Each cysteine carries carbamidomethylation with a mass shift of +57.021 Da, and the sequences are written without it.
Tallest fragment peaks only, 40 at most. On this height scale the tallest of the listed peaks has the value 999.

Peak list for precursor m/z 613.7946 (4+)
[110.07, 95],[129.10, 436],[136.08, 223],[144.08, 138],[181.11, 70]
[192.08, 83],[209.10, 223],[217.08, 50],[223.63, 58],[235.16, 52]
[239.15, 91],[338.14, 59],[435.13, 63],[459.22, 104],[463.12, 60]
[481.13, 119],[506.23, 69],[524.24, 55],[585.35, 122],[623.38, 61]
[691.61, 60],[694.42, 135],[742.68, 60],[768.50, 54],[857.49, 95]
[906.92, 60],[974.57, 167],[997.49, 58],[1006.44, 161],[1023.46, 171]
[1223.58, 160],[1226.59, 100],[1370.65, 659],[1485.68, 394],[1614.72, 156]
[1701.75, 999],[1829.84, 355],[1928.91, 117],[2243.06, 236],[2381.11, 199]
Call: AHESVVKSEDFSLPAYMDRRD - high
Elemental formula: C105H162N30O36S | Error: +0.2 ppm | Backbone bonds with an ion: 12 of 20 | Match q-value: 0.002
Identified fragments:
223.63 → y_3 2+ +RRD
1023.46 → y_8
1223.58 → y_10 +SL
1370.65 → y_11 +F
1485.68 → y_12 +D
1614.72 → y_13 +E
1701.75 → y_14 +S
1829.84 → y_15 +K
1928.91 → y_16 +V
2381.11 → y_20
209.10 → b_2 +AH
338.14 → b_3 +E
524.24 → b_5 +SV
1006.44 → y_8-NH3
506.23 → b_5-H2O
181.11 → a_2
217.08 → internal ES
110.07 → immonium H
136.08 → immonium Y

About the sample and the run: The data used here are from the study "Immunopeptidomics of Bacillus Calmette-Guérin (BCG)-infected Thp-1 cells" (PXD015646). The sample: organism: Homo sapiens infected with Mycobacterium bovis BCG; strain: THP-1; material: macrophage-like cells (PMA-differentiated); treatment: infection with BCG-GFP; extract: HLA class I-bound peptides (W6/32 immunoprecipitation); fraction: pooled odd HPLC fractions. Enzyme: none (no digestion step). For these measurements the instrument was Orbitrap Fusion Lumos.